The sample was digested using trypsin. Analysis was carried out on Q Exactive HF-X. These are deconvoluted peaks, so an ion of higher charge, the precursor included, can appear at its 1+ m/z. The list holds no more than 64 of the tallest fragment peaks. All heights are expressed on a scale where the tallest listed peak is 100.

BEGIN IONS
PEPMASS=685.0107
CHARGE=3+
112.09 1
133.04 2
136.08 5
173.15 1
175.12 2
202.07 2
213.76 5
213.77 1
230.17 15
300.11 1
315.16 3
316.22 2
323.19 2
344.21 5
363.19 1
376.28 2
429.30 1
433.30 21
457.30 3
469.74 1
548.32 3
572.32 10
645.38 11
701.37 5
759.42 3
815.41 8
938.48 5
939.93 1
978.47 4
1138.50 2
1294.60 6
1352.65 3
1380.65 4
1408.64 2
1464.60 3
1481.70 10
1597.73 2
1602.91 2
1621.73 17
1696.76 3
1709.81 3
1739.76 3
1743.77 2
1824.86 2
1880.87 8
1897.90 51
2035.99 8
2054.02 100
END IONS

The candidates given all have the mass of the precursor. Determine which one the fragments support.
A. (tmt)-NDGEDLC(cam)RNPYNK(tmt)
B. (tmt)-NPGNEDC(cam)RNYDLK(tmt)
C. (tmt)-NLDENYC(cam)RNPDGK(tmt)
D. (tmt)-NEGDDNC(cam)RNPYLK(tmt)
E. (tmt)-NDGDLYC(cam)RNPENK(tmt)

C

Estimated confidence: 99%
Peak annotations:
imm R-NH3 112.09
imm C(cam) 133.04
imm Y 136.08
intact tag 230.17
a1 316.22
y4^2 323.19
b1 344.21
y1 376.28
a2 429.30
y2 433.30
b2 457.30
y3 548.32
b3 572.32
y4 645.38
b4 701.37
y5 759.42
b5 815.41
b6 978.47
b7 1138.50
b8 1294.60
y9 1352.65
a9 1380.65
b9 1408.64
y10 1481.70
y12 1709.81